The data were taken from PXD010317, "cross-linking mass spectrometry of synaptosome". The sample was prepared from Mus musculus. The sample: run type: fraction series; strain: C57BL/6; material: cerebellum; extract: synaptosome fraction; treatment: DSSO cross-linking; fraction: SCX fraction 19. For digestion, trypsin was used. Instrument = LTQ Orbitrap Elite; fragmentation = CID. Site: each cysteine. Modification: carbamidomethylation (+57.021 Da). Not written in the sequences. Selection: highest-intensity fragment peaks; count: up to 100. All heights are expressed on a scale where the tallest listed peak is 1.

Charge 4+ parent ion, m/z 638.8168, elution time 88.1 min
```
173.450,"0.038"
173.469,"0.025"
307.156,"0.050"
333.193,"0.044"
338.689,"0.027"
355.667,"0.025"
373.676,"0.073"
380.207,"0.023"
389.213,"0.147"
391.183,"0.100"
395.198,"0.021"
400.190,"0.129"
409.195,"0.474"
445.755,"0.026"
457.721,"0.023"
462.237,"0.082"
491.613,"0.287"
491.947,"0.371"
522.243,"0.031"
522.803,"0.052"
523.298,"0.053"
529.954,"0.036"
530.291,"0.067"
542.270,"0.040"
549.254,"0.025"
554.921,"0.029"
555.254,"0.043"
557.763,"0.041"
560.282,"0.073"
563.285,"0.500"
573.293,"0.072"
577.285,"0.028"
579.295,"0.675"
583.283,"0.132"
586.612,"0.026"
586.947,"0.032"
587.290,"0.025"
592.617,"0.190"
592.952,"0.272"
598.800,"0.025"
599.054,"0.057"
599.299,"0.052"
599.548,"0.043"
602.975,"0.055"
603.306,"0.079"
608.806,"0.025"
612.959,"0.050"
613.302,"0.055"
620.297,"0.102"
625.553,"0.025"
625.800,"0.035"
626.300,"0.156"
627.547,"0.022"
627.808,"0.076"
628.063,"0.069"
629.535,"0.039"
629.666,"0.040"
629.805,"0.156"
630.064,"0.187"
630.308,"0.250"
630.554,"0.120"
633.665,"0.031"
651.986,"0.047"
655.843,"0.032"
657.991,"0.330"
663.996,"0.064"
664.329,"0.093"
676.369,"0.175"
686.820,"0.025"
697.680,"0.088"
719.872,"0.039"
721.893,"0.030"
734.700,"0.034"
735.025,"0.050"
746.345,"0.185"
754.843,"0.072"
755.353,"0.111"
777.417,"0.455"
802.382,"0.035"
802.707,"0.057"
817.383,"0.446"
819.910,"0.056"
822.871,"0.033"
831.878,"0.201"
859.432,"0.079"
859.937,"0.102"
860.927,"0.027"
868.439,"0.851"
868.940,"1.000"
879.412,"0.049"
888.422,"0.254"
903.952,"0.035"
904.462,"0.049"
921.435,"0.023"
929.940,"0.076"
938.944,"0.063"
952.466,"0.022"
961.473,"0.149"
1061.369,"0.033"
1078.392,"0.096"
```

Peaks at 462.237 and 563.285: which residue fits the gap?
That is a gap of 101.048, so it matches threonine (T) (residue mass 101.048).

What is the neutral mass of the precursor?
Neutral mass: 2551.238 Da; formula: (m/z − 1.00728) × 4.

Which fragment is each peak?
y2 +WK	333.193
y3 +E	462.237
y4 +T	563.285
y5 +I	676.369
y5^2	338.689
y6 +T	777.417
y6^2	389.213
y7^2 +I	445.755
y11^2	655.843
y12^2 +Q	719.872
y14^2 +EA	819.910
y15^2 +P	868.439
y15^3	579.295
y16^2 +A	903.952
y16^3	602.975
y17^2 +D	961.473
b5	560.282
b7 +AD	746.345
b7^2	373.676
b8 +A	817.383
b8^2	409.195
b9^2 +P	457.721
b10^2 +E	522.243
b11^2 +A	557.763
b14^2 +QHE	754.843
b16^2 +PG	831.878
b16^3	554.921
b17^2 +I	888.422
b17^3	592.617
b18^2 +T	938.944
b18^3	626.300
b19^3 +I	663.996
b20^3 +T	697.680
y6-H2O^2	380.207
y15-H2O^2	859.432
y17-H2O^2	952.466
b5-H2O	542.270
b6-H2O	613.302
b6-H2O^2	307.156
b8-H2O^2	400.190
b11-NH3^2	549.254
b16-H2O^2	822.871
b17-H2O^2	879.412
b18-H2O^2	929.940
b16^3+i	555.254
b17^3+i	592.952
y16^3+i	603.306
b19^3+i	664.329
y15-H2O^2+i	859.937
y15^2+i	868.940

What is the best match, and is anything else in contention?
RQSSTADAPEAQHEPGITITEWK (prob. 99%)

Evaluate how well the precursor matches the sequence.
Expected m/z 638.8148; deviation +3.1 ppm.

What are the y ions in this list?
y2, y3, y4, y5, y6, y7, y11, y12, y14, y15, y16 and y17.